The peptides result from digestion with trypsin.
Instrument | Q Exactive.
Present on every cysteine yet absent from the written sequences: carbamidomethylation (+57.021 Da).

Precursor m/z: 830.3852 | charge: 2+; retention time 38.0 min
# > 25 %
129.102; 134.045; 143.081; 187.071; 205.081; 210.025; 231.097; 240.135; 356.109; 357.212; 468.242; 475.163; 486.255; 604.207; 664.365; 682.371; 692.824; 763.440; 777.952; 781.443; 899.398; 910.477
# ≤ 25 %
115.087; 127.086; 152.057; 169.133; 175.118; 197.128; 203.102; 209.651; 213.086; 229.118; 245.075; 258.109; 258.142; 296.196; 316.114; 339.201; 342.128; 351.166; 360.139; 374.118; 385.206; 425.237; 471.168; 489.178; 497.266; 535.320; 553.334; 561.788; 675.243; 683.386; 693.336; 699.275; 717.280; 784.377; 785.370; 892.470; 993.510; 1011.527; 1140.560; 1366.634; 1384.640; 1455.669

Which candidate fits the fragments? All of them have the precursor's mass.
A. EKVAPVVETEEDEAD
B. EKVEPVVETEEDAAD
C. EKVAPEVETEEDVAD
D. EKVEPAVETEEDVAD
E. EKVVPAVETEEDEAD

Answer: B

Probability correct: 99%
Assigned peaks:
* 134.045 = y(1)
* 205.081 = y(2)
* 258.142 = b(2)
* 357.212 = b(3)
* 486.255 = b(4)
* 682.371 = b(6)
* 781.443 = b(7)
* 910.477 = b(8)
* 1011.527 = b(9)
* 1140.560 = b(10)
* 1384.640 = b(12)
* 692.824 = b(12)^2
* 1455.669 = b(13)
* 187.071 = y(2)-18
* 258.109 = y(3)-18
* 240.135 = b(2)-18
* 339.201 = b(3)-18
* 468.242 = b(4)-18
* 664.365 = b(6)-18
* 763.440 = b(7)-18
* 892.470 = b(8)-18
* 993.510 = b(9)-18
* 497.266 = b(9)-18^2
* 561.788 = b(10)-18^2
* 1366.634 = b(12)-18
* 115.087 = internal-AA-28
* 143.081 = internal-AA
* 169.133 = internal-PV-28
* 197.128 = internal-PV
* 203.102 = internal-ET-28
* 213.086 = internal-ET-18
* 229.118 = internal-VE
* 231.097 = internal-ET
* 245.075 = internal-ED
* 296.196 = internal-PVV
* 316.114 = internal-EDA
* 342.128 = internal-ETE-18
* 356.109 = internal-EED-18
* 360.139 = internal-ETE
* 374.118 = internal-EED
* 425.237 = internal-VEPV
* 475.163 = internal-TEED
* 489.178 = internal-ETEE